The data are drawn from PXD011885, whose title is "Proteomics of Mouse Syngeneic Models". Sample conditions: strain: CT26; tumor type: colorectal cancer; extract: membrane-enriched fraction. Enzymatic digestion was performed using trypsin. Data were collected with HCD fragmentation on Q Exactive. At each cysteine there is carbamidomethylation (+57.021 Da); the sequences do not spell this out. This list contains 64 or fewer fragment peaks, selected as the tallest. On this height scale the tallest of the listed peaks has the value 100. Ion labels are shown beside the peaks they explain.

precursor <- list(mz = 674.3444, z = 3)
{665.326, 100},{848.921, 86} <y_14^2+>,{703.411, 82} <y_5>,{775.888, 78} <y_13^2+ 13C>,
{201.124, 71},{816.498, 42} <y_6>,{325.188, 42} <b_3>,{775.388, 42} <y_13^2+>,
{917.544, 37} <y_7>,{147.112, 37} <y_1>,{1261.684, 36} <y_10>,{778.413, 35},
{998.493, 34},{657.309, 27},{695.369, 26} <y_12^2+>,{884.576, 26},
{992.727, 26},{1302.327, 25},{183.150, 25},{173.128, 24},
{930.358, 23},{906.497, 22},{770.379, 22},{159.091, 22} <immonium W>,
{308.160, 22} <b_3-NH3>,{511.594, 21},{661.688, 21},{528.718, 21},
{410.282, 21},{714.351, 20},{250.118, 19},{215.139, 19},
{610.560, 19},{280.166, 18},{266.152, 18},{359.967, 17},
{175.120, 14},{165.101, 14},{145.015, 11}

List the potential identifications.
NPLFCGAENTTLWELKK
Certainty: almost certain, 99%

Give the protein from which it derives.
CCAAT/enhancer-binding protein zeta (Cebpz, P53569), residues 703 to 719.

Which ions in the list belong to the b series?
b3.

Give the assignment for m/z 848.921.
The signal at m/z 848.921 is annotated y_14^2+: the last 14 residues (FCGAENTTLWELKK), charge 2+.

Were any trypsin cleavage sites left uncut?
Yes, 1; the enzyme did not cut after K16.